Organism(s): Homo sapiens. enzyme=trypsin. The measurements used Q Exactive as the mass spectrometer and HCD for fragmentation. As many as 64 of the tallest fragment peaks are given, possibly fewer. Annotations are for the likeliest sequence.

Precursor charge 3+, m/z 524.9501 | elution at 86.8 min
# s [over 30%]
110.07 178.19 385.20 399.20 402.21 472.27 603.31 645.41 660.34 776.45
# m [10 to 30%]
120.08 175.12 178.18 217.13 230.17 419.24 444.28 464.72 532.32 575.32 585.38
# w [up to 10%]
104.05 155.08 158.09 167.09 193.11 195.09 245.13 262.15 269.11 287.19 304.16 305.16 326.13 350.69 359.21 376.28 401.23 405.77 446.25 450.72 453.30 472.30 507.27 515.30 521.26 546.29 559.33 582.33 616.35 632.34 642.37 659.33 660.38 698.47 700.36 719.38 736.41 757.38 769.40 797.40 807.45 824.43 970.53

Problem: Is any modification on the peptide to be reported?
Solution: Yes, the peptide bears a TMT 6/10/11-plex tag on the N-terminus.

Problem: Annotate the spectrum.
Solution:
  175.12 y1
  419.24 y3
  532.32 y4
  645.41 y5
  776.45 y6
  970.53 y8
  287.19 b1
  401.23 b3
  472.27 b4
  603.31 b5
  660.34 b6
  797.40 b7
  399.20 b7++
  464.72 b8++
  521.26 b9++
  158.09 y1-NH3
  305.16 y2-NH3
  402.21 y3-NH3
  515.30 y4-NH3
  444.28 a4
  575.32 a5
  632.34 a6
  769.40 a7
  167.09 GH-CO internal
  195.09 GH internal
  217.13 PF-CO internal
  245.13 PF internal
  269.11 HM internal
  326.13 MGH internal
  104.05 imm M
  110.07 imm H
  120.08 imm F
  230.17 intact tag

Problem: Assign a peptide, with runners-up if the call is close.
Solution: (tmt)-GGGAMGHMLLPFR (almost certain)

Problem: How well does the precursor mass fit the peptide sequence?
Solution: That is an error of +1.1 ppm, since the calculated m/z is 524.9495.